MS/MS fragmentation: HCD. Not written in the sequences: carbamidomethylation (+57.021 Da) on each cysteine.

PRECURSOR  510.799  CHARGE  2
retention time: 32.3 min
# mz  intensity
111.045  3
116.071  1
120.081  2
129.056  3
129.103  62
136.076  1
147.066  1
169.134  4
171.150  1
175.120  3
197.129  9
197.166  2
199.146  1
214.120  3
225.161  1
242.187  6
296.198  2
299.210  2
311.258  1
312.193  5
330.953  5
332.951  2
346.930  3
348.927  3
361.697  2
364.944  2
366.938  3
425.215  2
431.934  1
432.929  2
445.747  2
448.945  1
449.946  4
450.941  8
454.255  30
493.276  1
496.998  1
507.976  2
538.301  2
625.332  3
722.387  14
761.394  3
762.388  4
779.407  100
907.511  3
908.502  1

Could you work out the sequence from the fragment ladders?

A precursor at m/z 510.799 with charge 2+ means a neutral mass of 1019.583 Da.

The y-ion series, read from the C-terminus, with a start of 19.018 (water plus a proton):
y1 175.120: +156.102 = R
y3 425.215: +250.095 = tentatively S + Y, order unknown
y4 538.301: +113.086 = L/I
y5 625.332: +87.031 = S
y6 722.387: +97.055 = P
y7 779.407: +57.020 = G
y8 907.511: +128.104 = K
Last y ion to MH+: 113.08 = L/I

The b ions, taken from the N-terminus, build up from a proton (1.007):
b2 242.187: +241.180 = tentatively K + L/I, order unknown
b3 299.210: +57.023 = G

Partial sequence: LKGPSL[gap 250.095]R. Read L as L or I.

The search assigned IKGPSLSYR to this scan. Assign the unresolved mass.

250.095: SY, 250.095 by calculation
Whole peptide: calculated 1019.576 Da, measured 1019.583.

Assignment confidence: 0.99
Labelled peaks:
m/z 136.08: Y immonium
m/z 175.12: y1
m/z 225.16: b2-NH3
m/z 242.19: b2
m/z 299.21: b3
m/z 361.70: y6++
m/z 425.22: y3
m/z 445.75: y8-NH3++
m/z 454.26: y8++
m/z 538.30: y4
m/z 625.33: y5
m/z 722.39: y6
m/z 761.39: y7-H2O
m/z 762.39: y7-NH3
m/z 779.41: y7
m/z 907.51: y8